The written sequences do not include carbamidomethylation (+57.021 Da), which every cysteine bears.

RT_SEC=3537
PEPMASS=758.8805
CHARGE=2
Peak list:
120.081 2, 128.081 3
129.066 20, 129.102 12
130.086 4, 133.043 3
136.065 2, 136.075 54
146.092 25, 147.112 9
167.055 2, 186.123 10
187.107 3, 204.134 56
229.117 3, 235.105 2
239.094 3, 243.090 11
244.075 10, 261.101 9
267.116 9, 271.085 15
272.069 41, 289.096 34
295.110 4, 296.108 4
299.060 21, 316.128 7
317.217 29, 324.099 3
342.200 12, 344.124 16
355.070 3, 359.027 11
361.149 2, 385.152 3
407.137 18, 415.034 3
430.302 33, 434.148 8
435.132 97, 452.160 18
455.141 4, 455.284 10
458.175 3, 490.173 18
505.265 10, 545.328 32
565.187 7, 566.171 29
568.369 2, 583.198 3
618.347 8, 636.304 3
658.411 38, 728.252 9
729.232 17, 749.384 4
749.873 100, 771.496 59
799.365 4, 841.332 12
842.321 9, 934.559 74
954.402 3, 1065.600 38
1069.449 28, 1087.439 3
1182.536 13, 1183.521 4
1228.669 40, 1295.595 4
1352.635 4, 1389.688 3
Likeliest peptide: QCYMYLLDLLGK, very high
Mods: only the fixed ones
Elemental formula: C69H109N15O19S2
Mass error: -0.1 ppm
Matched intensity: 82%
Bonds covered: 10 of 11
Protein: Hypoxia up-regulated protein 1 (NEZAVI_LOCUS3009, A0A9P0H3Q8)
Protein positions: 85-96
Organism: Nezara viridula
Measured neutral mass: 1515.746 Da
Order not fixed by the main ion series: Q1-C2
Labelled peaks: y1-H2O = 129.10, y1-NH3 = 130.09, Imm-C(cam) = 133.04, Imm-Y = 136.08, y1 = 147.11, y2-H2O = 186.12, y2-NH3 = 187.11, y2 = 204.13, int LD = 229.12, a2 = 261.10, int YM-CO = 267.12, b2-H2O = 271.09, b2-NH3 = 272.07, b2 = 289.10, int YM = 295.11, int CY-CO = 296.11, y3 = 317.22, int CY = 324.10, int LLD = 342.20, y4 = 430.30, b3-H2O = 434.15, b3-NH3 = 435.13, b3 = 452.16, int CYM = 455.14, int LLDL = 455.28, int YMY = 458.18, int YLLD = 505.27, y5 = 545.33, b4-H2O = 565.19, b4-NH3 = 566.17, b4 = 583.20, y6 = 658.41, b5-H2O = 728.25, b5-NH3 = 729.23, p-H2O^2 = 749.87, y7 = 771.50, b6-H2O = 841.33, b6-NH3 = 842.32, y8 = 934.56, y9 = 1065.60, b8-H2O = 1069.45, b9-H2O = 1182.54, b9-NH3 = 1183.52, y10 = 1228.67, b11-H2O = 1352.64

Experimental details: Derived from Nezara viridula. The sample: material: salivary glands; sex and stage: mature female; extract: soluble protein extract, trypsin digest. Proteolysis was carried out with trypsin. Instrument for these spectra: Q Exactive Plus.